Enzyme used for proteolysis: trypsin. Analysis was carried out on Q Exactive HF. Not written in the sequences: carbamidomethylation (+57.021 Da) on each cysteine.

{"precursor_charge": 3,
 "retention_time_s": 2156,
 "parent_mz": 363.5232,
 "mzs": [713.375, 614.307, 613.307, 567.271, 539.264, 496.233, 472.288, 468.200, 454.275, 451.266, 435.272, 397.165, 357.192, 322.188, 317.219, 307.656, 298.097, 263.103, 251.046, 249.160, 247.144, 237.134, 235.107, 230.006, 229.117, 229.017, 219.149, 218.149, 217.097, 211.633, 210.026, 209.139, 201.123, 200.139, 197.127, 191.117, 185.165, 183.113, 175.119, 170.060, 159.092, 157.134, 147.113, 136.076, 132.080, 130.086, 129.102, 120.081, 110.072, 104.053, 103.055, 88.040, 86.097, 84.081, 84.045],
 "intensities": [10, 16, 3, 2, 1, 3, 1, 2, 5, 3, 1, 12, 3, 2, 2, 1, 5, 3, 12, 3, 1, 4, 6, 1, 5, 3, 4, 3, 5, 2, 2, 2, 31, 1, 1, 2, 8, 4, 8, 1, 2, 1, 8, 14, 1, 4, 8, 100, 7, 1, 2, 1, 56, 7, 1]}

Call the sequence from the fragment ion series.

Precursor m/z 363.5232, charge 3+, neutral mass 1087.548 Da.

y ladder as read from the C-terminus, with water plus a proton (19.018) as the base:
y1 147.113: +128.095 = K
y2 218.149: +71.036 = A
y3 317.219: +99.070 = V
y4 454.275: +137.056 = H
y5 614.307: +160.032 = C(+57.02)
y6 713.375: +99.068 = V
The gap from the last y ion to the whole peptide (MH+) is 375.18, which corresponds to residues left unassigned

Partial sequence: [375.18]VCHVAK.

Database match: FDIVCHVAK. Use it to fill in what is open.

375.18 = FDI (calculated 375.179)
The whole peptide comes to 1087.548 Da, against 1087.548 measured.

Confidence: secure, 99%
Fragment ions:
  120.081 imm. F
  86.097 imm. L/I
  201.123 y2-NH3
  614.307 y5
  397.165 internal VCH
  713.375 y6
  129.102 y1-H2O
  147.113 y1
  110.072 imm. H
  84.081 imm. K-NH3
  235.107 a2
  229.117 internal DI
  454.275 y4
  298.097 internal CH
  130.086 y1-NH3
  237.134 internal HV
  218.149 y2
  357.192 y6++
  263.103 b2
  496.233 internal VCHV
  317.219 y3
  209.139 internal HV-CO
  468.200 internal CHVA
  307.656 y5++
  88.040 imm. D
  200.139 y2-H2O